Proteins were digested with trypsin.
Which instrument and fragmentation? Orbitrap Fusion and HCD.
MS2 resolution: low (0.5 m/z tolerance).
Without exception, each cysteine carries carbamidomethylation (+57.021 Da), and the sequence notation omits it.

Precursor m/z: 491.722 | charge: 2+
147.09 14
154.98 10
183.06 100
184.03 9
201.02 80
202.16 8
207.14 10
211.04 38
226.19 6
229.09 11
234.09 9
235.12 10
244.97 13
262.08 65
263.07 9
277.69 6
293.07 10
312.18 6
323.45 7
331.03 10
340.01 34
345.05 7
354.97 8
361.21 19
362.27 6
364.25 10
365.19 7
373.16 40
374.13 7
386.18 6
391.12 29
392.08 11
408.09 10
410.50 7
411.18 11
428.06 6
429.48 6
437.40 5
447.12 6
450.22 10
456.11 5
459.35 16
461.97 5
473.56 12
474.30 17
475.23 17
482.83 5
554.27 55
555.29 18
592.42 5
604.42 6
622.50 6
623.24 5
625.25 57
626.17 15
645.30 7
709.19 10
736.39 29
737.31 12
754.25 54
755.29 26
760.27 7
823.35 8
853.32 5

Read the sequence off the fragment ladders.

Precursor m/z 491.722, charge 2+, neutral mass 981.429 Da.

Reading the y ions from the C-terminus, with water plus a proton (19.018) as the start:
y1 147.09: +128.07 = K/Q
y2 262.08: +114.99 = D
y3 391.12: +129.04 = E
y4 554.27: +163.15 = Y
y5 625.25: +70.98 = A
y6 754.25: +129.00 = E
y7 853.32: +99.07 = V
Taking the last y ion from MH+ leaves 129.12 = E

Spectrum assigned to EVEAYEDK (calc. 981.429 Da). The steps do not tell K from Q, so the letters chosen there are not shown by the ladders.

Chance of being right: 99%
Interpreted peaks: {"y1+": 147.09, "a2+": 201.02, "b2-H2O+": 211.04, "b2+": 229.09, "y2+": 262.08, "y4++": 277.69, "y3-H2O+": 373.16, "y3+": 391.12, "b4-H2O+": 411.18, "p-H2O++": 482.83, "y4+": 554.27, "y4+ M+1": 555.29, "y5+": 625.25, "y5+ M+1": 626.17, "y6+": 754.25, "y6+ M+1": 755.29, "y7+": 853.32}